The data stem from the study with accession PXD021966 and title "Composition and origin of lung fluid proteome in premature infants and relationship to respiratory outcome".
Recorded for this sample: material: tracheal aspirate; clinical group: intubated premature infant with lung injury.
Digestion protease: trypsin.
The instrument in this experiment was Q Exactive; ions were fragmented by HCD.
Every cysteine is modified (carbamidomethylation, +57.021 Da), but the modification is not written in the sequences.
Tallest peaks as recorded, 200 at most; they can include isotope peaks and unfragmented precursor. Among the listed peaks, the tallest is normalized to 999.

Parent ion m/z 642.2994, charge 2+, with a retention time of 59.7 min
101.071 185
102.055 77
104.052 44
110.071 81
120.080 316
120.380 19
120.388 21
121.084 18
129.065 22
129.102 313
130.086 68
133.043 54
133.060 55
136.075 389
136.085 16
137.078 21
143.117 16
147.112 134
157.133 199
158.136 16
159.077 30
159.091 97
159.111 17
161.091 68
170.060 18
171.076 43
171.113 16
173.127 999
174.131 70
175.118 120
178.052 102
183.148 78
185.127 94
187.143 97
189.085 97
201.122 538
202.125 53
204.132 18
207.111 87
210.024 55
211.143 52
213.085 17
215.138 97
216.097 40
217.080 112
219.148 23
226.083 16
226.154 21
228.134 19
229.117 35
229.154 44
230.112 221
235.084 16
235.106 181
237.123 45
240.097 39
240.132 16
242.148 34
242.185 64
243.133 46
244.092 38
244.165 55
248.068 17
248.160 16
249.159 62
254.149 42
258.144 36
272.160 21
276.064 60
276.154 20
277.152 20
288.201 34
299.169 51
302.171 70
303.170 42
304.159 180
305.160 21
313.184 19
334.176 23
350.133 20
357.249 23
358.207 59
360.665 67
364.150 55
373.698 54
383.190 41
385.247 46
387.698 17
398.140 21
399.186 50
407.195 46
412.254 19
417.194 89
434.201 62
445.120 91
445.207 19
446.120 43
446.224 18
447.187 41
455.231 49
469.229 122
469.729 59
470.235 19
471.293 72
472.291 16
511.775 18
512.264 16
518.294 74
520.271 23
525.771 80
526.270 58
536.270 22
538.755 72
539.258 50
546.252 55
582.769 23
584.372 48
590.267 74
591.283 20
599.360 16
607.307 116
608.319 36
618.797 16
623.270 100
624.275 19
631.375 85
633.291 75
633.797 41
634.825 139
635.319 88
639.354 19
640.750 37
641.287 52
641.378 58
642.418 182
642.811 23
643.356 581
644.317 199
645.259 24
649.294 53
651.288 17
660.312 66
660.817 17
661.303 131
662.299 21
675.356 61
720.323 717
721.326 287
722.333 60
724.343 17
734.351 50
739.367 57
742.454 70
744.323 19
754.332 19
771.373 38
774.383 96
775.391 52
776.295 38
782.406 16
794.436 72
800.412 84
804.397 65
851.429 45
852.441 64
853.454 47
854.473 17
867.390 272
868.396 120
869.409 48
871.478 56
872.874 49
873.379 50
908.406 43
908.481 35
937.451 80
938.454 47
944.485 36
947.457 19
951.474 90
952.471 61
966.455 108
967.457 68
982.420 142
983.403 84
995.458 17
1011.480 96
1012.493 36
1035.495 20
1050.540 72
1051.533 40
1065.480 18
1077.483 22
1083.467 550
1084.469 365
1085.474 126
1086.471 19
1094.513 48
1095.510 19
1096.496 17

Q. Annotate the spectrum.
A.
ion	m/z
y1 +R	175.12
y2 +E	304.16
y5 +GFD	623.27
y6 +P	720.32
y6²⁺	360.67
y7 +F	867.39
y7²⁺	434.20
y8 +D	982.42
y9 +T	1083.47
b2 +TV	201.12
b3 +T	302.17
b4 +D	417.19
y10-H2O²⁺	582.77
b4-H2O	399.19
b5-H2O	546.25
a2	173.13
parent-H2O²⁺	633.29
internal TDF	364.15
Imm-E	102.06
Imm-F	120.08
Imm-F 13C	121.08
a2 13C	174.13
b2 13C	202.13
y2 13C	305.16
y5 13C	624.28
parent-H2O²⁺ 13C	633.80
y6 13C	721.33
y6 13C2	722.33
y7 13C	868.40
y9 13C	1084.47
y9 13C2	1085.47
y9 13C3	1086.47

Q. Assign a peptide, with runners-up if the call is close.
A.
1. TVTDFPGFDER - 99%

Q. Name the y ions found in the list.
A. y1, y2, y5, y6, y7, y8 and y9.

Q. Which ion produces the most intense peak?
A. mz=173.127; ion=a2; description=the first 2 residues (TV), charge 1+, minus CO

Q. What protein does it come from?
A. Annexin A5 (ANXA5, P08758), residues 8 to 18.

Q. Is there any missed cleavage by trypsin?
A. No, none.